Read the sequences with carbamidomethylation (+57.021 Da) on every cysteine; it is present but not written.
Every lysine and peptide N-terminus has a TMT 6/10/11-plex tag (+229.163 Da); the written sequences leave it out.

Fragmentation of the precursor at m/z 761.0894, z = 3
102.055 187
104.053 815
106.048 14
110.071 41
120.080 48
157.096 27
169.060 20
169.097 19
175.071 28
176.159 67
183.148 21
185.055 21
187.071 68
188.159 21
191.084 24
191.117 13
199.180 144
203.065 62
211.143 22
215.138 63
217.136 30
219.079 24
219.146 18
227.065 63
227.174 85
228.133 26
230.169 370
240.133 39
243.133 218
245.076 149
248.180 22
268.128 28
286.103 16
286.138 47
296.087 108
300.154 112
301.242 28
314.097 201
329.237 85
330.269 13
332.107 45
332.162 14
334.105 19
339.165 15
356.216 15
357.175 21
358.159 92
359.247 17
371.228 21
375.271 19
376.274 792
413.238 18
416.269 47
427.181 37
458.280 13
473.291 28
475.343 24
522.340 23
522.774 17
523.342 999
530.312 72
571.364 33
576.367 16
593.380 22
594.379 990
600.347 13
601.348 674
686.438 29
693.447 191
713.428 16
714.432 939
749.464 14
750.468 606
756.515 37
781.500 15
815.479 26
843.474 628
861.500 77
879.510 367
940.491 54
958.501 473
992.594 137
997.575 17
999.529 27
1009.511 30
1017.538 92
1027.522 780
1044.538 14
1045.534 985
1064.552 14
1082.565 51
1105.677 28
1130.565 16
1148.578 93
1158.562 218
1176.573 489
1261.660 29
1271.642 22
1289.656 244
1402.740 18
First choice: VSGGALEDSMLIEGVAFK - very high, 99%
Mods: only the fixed ones
Formula: C96[13C]8H171N21[15N]2O31S
Calculated mass: 2280.2441 Da
Mass error: +1.0 ppm
Explained intensity: 93%
Protein's organism: Nematostella vectensis
Measured neutral mass: 2280.246 Da
Peak assignments:
102.055 → imm. E
104.053 → imm. M
120.080 → imm. F
157.096 → internal GV
169.060 → internal EG-H2O
175.071 → internal DS-CO
185.055 → internal DS-H2O
187.071 → internal EG
191.084 → internal SM-CO
199.180 → internal LI-CO
203.065 → internal DS
215.138 → internal LE-CO
219.079 → internal SM
227.065 → internal ED-H2O
227.174 → internal LI
228.133 → internal GVA
230.169 → tag ion
243.133 → internal LE
245.076 → internal ED
268.128 → internal EGV-H2O
286.138 → internal EGV
300.154 → internal IEG
301.242 → a1
314.097 → internal EDS-H2O
329.237 → b1
332.107 → internal EDS
332.162 → internal SML
334.105 → internal DSM
356.216 → internal LIE
357.175 → internal EGVA
358.159 → internal LED
359.247 → y1-NH3
376.274 → y1
413.238 → internal LIEG
416.269 → b2
473.291 → b3
523.342 → y2
530.312 → b4
576.367 → y3-H2O
594.379 → y3
601.348 → b5
686.438 → a6
693.447 → y4
714.432 → b6
750.468 → y5
815.479 → a7
843.474 → b7
861.500 → y6-H2O
879.510 → y6
940.491 → b8-H2O
958.501 → b8
992.594 → y7
1017.538 → a9
1027.522 → b9-H2O
1045.534 → b9
1105.677 → y8
1148.578 → a10
1158.562 → b10-H2O
1176.573 → b10
1261.660 → a11
1271.642 → b11-H2O
1289.656 → b11
1402.740 → b12

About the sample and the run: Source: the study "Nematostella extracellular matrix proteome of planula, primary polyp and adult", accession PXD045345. Sample organism: Nematostella vectensis. Conditions of this sample: material: decellularized mesoglea (extracellular matrix). Enzymatic digestion was performed using trypsin. Acquisition was done on Q Exactive.